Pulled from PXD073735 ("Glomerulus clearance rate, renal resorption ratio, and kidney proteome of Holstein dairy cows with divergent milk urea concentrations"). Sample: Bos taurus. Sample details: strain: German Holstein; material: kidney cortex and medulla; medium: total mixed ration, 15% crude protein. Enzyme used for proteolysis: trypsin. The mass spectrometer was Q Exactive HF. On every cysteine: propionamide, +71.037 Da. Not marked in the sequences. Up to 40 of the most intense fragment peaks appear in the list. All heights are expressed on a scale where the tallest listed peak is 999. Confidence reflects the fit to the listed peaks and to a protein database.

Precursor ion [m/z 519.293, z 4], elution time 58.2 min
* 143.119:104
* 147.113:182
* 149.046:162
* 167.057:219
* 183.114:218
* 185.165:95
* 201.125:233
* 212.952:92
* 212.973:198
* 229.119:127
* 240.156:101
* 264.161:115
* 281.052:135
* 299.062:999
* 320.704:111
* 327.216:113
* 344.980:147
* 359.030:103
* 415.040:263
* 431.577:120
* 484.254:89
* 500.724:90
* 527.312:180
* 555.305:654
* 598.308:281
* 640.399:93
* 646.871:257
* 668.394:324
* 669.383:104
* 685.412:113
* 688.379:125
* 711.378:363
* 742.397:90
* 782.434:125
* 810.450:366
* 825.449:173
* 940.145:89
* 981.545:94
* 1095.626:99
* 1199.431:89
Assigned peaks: {"b5": 555.305, "b6": 668.394, "y12++": 646.871, "y1": 147.113, "a5": 527.312, "y7": 825.449, "y6": 688.379, "b7": 782.434, "y12+++": 431.577, "b3": 327.216, "y9": 981.545, "a6": 640.399}
Likeliest peptide: VRAPMLNPTLGVHEADLLK
Certainty: 0.90
Molecular formula: C92H156N26O26S
Bonds covered: 8 of 18
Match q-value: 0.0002
From protein: NAD(P) transhydrogenase, mitochondrial (NNT, P11024)
Species: Bos taurus